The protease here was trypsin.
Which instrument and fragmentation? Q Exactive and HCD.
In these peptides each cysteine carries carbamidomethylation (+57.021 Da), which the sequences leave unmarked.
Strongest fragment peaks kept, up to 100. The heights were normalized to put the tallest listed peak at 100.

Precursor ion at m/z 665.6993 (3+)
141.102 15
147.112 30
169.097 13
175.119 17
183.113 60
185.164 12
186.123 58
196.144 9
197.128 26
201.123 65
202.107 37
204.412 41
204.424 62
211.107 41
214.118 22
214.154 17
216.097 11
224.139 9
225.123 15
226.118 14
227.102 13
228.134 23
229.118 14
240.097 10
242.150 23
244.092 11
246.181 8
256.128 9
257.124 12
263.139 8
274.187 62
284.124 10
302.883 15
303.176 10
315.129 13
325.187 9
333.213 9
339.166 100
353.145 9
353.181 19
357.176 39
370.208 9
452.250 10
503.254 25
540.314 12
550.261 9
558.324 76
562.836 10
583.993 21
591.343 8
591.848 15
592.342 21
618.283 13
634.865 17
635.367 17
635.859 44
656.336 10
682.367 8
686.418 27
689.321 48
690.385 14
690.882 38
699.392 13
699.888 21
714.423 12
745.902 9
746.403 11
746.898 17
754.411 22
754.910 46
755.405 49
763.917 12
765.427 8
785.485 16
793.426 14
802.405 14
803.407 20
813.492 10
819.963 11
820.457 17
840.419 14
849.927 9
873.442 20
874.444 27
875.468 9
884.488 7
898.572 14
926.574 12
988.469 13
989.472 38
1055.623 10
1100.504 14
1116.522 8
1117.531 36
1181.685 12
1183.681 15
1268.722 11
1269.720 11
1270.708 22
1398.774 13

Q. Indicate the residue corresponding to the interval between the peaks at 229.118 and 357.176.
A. The gap is 128.058, which matches glutamine (Q), residue mass 128.059.

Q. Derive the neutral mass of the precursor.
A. (m/z − 1.00728) × 3 = 1994.076 Da.

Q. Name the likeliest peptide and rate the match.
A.
1) EVQLQESGPELVKPGASVK | probable, 85%

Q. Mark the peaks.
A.
b3-H2O	339.166
y6	558.324
a2	201.123
b2-H2O	211.107
b3	357.176
y1	147.112
y7	686.418
y15-H2O++	754.411
y14++ iso1	699.888
y13++ iso1	635.367
y13++	634.865
y8	785.485
b2	229.118
y14-H2O++	690.385
internal PGA	226.118
y9	898.572
y14++	699.392
y12	1181.685
y6-H2O	540.314
y13 iso1	1269.720
y13	1268.722
internal GAS	216.097
y16++	819.963
y11++	562.836
internal GPE	284.124
b4-H2O	452.250
internal QLQ	370.208
y3	333.213
y12++	591.343
y2	246.181

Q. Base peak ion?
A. m/z: 339.166 | Ion: b3-H2O | Description: the first 3 residues (EVQ), charge 1+ after loss of water

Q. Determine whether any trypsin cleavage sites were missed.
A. None present.